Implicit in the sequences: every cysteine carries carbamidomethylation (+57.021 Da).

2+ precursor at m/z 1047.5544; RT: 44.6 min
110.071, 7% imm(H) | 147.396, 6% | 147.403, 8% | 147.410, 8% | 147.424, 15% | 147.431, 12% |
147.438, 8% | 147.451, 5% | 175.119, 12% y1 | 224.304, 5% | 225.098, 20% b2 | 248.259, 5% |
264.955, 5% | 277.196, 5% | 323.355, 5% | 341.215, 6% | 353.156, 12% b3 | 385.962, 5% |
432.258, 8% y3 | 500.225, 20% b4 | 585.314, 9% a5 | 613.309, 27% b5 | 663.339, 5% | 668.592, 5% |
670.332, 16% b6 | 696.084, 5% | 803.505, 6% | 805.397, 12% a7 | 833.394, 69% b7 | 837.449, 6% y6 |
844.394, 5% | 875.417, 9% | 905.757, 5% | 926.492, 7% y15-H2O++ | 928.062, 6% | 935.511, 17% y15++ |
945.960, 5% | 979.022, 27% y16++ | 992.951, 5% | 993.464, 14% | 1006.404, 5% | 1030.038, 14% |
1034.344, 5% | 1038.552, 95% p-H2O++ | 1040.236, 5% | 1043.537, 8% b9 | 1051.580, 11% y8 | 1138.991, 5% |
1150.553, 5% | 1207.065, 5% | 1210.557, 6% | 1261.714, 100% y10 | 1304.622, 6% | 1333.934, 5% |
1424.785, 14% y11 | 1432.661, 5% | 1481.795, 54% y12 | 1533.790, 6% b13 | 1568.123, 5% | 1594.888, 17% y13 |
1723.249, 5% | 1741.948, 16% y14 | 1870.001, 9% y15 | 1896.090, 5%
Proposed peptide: HSQFLGYPITLYLEKER (confidence 99%)
Molecular formula: C98H148N24O27; Precursor error: -0.2 ppm; Cleavages seen: 12 of 16

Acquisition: The sample: run type: standard. Fragmentation by HCD. These are synthetic peptides, not a digest.